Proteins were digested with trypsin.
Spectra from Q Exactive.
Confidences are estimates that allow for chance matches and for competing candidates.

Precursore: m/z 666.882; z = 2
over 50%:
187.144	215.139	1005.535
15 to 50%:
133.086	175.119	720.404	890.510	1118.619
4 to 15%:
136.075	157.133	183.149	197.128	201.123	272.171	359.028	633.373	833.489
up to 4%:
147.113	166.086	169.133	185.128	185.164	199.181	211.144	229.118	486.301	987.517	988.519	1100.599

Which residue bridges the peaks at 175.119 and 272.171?
Taking the difference yields 97.052, in agreement with proline (P), residue mass 97.053.

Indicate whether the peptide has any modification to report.
Negative.

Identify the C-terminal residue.
R, that is, arginine.

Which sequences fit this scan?
TLIDGLSFTLPR, confident, 99%

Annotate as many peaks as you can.
175.119 y1; 272.171 y2; 486.301 y4; 633.373 y5; 720.404 y6; 833.489 y7; 890.510 y8; 1005.535 y9; 1118.619 y10; 215.139 b2; 987.517 y9-H2O; 197.128 b2-H2O; 187.144 a2; 183.149 int(LP-CO); 201.123 int(LS); 211.144 int(LP); 229.118 int(ID)

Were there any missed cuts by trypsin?
No.

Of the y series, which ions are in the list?
y1, y2, y4, y5, y6, y7, y8, y9 and y10.

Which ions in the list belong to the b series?
b2.